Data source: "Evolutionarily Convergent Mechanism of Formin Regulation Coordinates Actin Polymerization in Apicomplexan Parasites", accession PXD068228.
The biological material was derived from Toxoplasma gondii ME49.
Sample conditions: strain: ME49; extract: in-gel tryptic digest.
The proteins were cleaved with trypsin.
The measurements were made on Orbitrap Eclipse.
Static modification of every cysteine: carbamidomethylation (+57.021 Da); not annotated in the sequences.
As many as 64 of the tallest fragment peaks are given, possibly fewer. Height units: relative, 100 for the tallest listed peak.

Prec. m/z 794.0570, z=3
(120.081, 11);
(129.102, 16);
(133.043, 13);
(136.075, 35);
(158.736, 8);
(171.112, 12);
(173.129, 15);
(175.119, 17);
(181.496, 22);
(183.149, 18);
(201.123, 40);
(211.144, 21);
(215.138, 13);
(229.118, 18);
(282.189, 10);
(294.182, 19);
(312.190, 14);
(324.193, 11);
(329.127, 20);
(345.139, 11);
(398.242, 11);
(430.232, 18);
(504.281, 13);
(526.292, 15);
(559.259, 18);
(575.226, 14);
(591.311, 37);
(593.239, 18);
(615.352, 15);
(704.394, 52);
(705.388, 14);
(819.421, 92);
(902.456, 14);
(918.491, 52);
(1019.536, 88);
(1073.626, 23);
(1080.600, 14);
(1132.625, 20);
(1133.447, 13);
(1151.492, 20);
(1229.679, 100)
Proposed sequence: EVLGCPACYTPLTVDLSSLER, probability 99%
PTMs: only the fixed ones
Calculated monoisotopic mass: 2379.1450 Da
Error: +1.7 ppm
From protein: SWI2/SNF2-containing protein RAD16 (RAD16, S8GFC4)
Taxon: Toxoplasma gondii
Precursor neutral mass: 2379.149 Da
Stretches of unproven order: E1-V2, L3-C5, P6-T10, S18-E20
Labelled peaks:
  175.119 y1
  504.281 y4
  591.311 y5
  704.394 y6
  819.421 y7
  918.491 y8
  1019.536 y9
  1132.625 y10
  1229.679 y11
  615.352 y11++
  229.118 b2
  559.259 b5
  1151.492 b10
  902.456 y16-H2O++
  324.193 b3-H2O
  201.123 a2
  171.112 int. LG
  183.149 int. PL-CO
  211.144 int. PL
  215.138 int. LT
  329.127 int. CPA
  526.292 int. PLTVD
  593.239 int. PACYT
  133.043 imm. C(cam)
  136.075 imm. Y